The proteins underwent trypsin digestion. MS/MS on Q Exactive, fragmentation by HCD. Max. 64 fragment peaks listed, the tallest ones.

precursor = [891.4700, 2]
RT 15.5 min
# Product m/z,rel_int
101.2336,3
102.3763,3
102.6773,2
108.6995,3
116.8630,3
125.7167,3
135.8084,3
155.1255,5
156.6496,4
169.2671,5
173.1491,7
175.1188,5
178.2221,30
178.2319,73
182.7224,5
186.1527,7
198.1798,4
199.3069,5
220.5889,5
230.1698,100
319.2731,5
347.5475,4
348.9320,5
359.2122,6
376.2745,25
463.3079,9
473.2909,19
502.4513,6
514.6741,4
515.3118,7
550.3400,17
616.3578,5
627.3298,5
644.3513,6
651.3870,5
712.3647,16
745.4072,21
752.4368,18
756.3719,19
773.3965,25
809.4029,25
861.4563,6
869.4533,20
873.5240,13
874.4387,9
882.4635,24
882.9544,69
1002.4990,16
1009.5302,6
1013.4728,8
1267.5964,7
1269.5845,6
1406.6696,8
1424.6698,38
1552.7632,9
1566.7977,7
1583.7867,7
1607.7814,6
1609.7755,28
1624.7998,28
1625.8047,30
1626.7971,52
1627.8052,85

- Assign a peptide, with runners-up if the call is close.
  (+229.16)-EREEQETTSSK(+229.16) [99%]

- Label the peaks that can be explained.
  tag ion = 230.1698, b1 = 359.2122, y1 = 376.2745, y2 = 463.3079, b2 = 515.3118, y3 = 550.3400, a3 = 616.3578, b3-NH3 = 627.3298, b3 = 644.3513, y4 = 651.3870, y10(2+) = 712.3647, a4 = 745.4072, y5 = 752.4368, b4-NH3 = 756.3719, b4 = 773.3965, p-H2O(2+) = 882.4635, p-NH3(2+) = 882.9544, y7 = 1009.5302, b6-NH3 = 1013.4728, b10 = 1406.6696

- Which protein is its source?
  Nucleoprotein TPR (Tpr, F1MA98), residues 565 to 575.

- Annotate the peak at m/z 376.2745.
  The ion y1 accounts for m/z 376.2745: the last residue (K), charge 1+.